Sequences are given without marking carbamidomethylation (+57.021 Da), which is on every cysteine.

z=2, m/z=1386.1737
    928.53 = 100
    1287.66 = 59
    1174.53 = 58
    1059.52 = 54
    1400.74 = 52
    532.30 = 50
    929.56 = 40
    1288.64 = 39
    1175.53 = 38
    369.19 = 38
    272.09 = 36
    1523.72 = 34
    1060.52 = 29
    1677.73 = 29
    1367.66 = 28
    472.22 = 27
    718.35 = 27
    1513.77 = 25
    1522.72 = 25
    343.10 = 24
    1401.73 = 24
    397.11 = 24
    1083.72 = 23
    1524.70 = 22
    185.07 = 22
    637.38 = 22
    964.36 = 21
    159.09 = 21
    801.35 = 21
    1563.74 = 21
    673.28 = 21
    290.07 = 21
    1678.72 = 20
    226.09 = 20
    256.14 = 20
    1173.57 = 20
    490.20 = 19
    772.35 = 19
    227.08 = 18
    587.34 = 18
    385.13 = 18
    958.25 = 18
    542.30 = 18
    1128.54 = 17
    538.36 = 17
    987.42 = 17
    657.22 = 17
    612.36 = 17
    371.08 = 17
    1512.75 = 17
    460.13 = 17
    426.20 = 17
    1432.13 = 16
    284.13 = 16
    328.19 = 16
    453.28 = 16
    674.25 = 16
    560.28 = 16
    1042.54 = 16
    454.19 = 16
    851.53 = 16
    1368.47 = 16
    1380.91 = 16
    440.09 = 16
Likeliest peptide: SDSVTDSGPTFNYLLDMPLWYLTK[+8.0142]
Confidence in the match: 99%
Intensity explained: 54%
Protein: DNA topoisomerase 2-alpha (TOP2A, P11388)
Measured neutral mass: 2770.333 Da
Stretches of unproven order: S1-S3, V4-T5, D6-F11, P18-L19, T23-K24
Peak assignments: 159.09 imm W; 185.07 b2-18; 256.14 y2; 272.09 b3-18; 290.07 b3; 369.19 y3; 371.08 b4-18; 472.22 b5-18; 490.20 b5; 532.30 y4; 718.35 y5; 928.53 y7; 929.56 y7 iso1; 1042.54 y8-17; 1059.52 y8; 1060.52 y8 iso1; 1174.53 y9; 1175.53 y9 iso1; 1287.66 y10; 1288.64 y10 iso1; 1400.74 y11; 1401.73 y11 iso1; 1563.74 y12; 1677.73 y13; 1678.72 y13 iso1

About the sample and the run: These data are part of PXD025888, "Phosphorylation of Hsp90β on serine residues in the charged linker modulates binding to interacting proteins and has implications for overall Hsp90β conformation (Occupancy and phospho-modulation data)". The sample was taken from Homo sapiens. The instrument used was Orbitrap Fusion. Expect fragment mass errors of up to 0.5 m/z.